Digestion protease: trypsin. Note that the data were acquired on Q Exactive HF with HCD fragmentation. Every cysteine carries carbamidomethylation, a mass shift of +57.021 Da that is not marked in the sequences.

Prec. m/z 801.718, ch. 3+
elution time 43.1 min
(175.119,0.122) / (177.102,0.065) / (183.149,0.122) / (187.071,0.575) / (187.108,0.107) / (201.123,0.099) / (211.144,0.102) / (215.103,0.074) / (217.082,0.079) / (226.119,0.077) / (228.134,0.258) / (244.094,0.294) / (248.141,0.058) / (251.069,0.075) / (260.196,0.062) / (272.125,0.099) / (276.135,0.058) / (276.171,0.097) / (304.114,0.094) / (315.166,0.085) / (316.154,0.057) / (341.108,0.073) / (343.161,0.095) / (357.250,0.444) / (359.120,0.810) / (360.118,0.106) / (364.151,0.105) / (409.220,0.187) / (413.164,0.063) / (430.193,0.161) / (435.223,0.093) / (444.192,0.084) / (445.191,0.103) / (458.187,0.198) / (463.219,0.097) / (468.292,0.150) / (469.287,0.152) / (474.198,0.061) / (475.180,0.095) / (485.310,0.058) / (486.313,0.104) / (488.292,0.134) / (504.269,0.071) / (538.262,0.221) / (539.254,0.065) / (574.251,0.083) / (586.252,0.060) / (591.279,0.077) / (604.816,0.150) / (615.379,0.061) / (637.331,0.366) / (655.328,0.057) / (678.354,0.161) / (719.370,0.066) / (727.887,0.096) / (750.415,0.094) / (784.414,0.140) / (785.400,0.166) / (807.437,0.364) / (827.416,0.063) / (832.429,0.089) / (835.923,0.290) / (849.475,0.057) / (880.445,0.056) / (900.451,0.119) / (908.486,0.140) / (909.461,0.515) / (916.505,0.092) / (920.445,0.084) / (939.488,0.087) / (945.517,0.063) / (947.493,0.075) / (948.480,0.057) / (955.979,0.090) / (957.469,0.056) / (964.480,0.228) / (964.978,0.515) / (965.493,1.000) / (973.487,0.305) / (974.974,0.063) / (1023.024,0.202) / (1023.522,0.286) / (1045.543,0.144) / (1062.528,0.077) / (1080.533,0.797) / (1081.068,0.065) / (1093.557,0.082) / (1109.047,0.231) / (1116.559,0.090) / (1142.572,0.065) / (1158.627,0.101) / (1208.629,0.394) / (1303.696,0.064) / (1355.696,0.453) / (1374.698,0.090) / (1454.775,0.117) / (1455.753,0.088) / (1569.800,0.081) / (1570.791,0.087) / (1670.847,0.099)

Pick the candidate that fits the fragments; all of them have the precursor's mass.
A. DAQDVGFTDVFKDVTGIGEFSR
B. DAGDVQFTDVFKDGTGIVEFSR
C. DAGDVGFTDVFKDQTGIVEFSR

Select B (DAGDVQFTDVFKDGTGIVEFSR).

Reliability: firm, 99%
Peaks accounted for:
| m/z | ion |
|---|---|
| 175.119 | y1 |
| 187.071 | b2 |
| 187.108 | int. DV-CO |
| 215.103 | int. DV |
| 217.082 | int. TD |
| 244.094 | b3 |
| 248.141 | int. QF-CO |
| 272.125 | int. GDV |
| 276.135 | int. QF |
| 276.171 | int. FK |
| 341.108 | b4-H2O |
| 343.161 | int. DVQ |
| 359.120 | b4 |
| 364.151 | int. FTD |
| 409.220 | y3 |
| 430.193 | a5 |
| 458.187 | b5 |
| 463.219 | int. FTDV |
| 538.262 | y4 |
| 586.252 | b6 |
| 604.816 | y11++ |
| 637.331 | y5 |
| 678.354 | y12++ |
| 719.370 | y13-NH3++ |
| 727.887 | y13++ |
| 750.415 | y6 |
| 785.400 | y14++ |
| 807.437 | y7 |
| 827.416 | y15-NH3++ |
| 835.923 | y15++ |
| 900.451 | y16-H2O++ |
| 908.486 | y8 |
| 909.461 | y16++ |
| 947.493 | y9-H2O |
| 948.480 | y9-NH3 |
| 964.480 | y17-H2O++ |
| 964.978 | y17-NH3++ |
| 973.487 | y17++ |
| 1023.024 | y18++ |
| 1023.522 | y18++ 13C |
| 1062.528 | y10-H2O |
| 1080.533 | y10 |
| 1109.047 | y20++ |
| 1208.629 | y11 |
| 1355.696 | y12 |
| 1454.775 | y13 |
| 1569.800 | y14 |
| 1570.791 | y14 13C |
| 1670.847 | y15 |
Probably mixed in: LNSELEDALIDLEK, charge 2, m/z 801.42; its peaks: b2 228.134, b3 315.166, y4 504.269, y8 916.505, y9 1045.543, y10 1158.627, y12 1374.698